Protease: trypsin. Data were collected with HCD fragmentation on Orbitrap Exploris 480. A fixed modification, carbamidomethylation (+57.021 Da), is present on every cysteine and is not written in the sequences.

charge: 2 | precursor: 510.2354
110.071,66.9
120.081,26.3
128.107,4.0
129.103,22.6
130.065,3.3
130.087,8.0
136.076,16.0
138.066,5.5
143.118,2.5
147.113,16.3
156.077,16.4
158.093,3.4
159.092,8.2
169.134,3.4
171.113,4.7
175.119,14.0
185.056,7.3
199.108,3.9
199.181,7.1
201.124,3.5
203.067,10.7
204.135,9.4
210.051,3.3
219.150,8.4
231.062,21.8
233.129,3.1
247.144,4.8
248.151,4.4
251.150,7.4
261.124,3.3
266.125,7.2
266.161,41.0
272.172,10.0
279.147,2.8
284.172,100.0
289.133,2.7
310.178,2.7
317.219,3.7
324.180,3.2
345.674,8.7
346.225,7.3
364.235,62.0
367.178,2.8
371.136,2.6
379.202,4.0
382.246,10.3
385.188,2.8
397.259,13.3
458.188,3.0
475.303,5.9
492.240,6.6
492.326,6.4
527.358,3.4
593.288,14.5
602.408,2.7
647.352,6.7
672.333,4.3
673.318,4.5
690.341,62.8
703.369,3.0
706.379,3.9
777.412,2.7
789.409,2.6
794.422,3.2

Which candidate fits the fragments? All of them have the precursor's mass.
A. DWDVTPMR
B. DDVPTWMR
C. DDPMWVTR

Candidate B: DDVPTWMR.

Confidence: 0.99
Fragment assignments: y(5) 690.341, b(2) 231.062, y(4) 593.288, y(1) 175.119, a(2) 203.067, y(5)²⁺ 345.674, immonium W 159.092, y(3) 492.240, y(5)-NH3 673.318, y(5)-H2O 672.333, y(1)-NH3 158.093, internal PTW-H2O 367.178, internal PTW 385.188, y(2)-NH3 289.133, y(6) 789.409